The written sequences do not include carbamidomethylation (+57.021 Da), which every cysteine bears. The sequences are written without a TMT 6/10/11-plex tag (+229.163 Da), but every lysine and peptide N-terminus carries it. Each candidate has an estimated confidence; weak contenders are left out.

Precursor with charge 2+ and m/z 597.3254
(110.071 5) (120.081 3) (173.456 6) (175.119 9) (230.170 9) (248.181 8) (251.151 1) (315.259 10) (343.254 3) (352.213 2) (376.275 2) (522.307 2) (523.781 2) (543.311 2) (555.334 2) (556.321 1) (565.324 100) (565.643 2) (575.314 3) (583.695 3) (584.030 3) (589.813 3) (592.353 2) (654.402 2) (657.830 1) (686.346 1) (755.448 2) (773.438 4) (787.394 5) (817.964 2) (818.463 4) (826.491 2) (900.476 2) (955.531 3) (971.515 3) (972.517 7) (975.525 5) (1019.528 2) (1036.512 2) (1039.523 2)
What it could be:
#1 IM[Oxidation]EVTAER, probable
Modifications: oxidation on M2
Chemical formula: C47[13C]4H89N12[15N]O17S
Calculated monoisotopic mass: 1192.6325 Da
Mass error: +3.2 ppm
Matched intensity: 66%
Bond coverage: 3 of 7
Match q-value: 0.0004
Order not shown by the fragments: M2-E3, V4-E7
Ion assignments: 175.119: y1 | 230.170: intact tag | 315.259: a1 | 343.254: b1 | 555.334: b3-CH4SO | 565.324: precursor-CH4SO²⁺ | 575.314: y5 | 654.402: b4-CH4SO | 686.346: y6-H2O | 755.448: b5-CH4SO | 787.394: y7-CH4SO | 826.491: b6-CH4SO | 955.531: b7-CH4SO | 1019.528: b7

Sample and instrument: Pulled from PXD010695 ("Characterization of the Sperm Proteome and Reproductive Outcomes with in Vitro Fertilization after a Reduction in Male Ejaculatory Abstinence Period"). Source species: Homo sapiens. Recorded for this sample: material: sperm from semen; clinical group: normal. The peptides result from digestion with trypsin. Data were collected with HCD fragmentation on Orbitrap Fusion.